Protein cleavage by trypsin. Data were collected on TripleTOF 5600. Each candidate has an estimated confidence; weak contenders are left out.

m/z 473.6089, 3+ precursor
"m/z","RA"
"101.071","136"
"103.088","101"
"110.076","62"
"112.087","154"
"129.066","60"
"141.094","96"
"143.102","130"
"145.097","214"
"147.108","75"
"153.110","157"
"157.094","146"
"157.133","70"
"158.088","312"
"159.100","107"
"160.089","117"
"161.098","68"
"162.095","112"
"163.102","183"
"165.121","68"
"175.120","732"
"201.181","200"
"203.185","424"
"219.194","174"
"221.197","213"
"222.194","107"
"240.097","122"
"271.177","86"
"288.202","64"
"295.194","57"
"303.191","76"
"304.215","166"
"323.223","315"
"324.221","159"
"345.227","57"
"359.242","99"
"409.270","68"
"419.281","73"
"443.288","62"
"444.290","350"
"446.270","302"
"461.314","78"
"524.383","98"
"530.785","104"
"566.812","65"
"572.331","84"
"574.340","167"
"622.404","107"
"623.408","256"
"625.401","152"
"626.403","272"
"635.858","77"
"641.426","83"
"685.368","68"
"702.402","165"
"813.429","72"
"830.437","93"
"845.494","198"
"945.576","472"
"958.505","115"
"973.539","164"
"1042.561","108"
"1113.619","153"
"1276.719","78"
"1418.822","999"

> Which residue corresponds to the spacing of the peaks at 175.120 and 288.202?
The gap comes to 113.082. The residue that fits is leucine or isoleucine (L/I), residue mass 113.084.

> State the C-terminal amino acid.
Arginine (R)

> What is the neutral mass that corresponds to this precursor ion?
Multiplying (m/z − 1.00728) by 3 gives a neutral mass of 1417.805 Da.

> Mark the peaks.
1418.822 p+
175.120 y1+
446.270 y4+
845.494 b4+
574.340 y5+
702.402 y6+
973.539 b5+
112.087 immonium R-NH3
1113.619 b7-H2O+
101.071 immonium Q
958.505 y8+
1042.561 b6-H2O+
530.785 b6++
359.242 y3+
830.437 y7+
271.177 y2-NH3+
461.314 b1+
813.429 y7-NH3+
685.368 y6-NH3+
288.202 y2+
295.194 b2++

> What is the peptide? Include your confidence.
[iTRAQ8plex]-RQQQQSALR
Confidence in the match: 99%

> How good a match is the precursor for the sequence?
-0.6 ppm, based on a calculated m/z of 473.6092.

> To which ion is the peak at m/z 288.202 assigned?
Ion: y2+. m/z: 288.202. Corresponds to the last 2 residues (LR), charge 1+.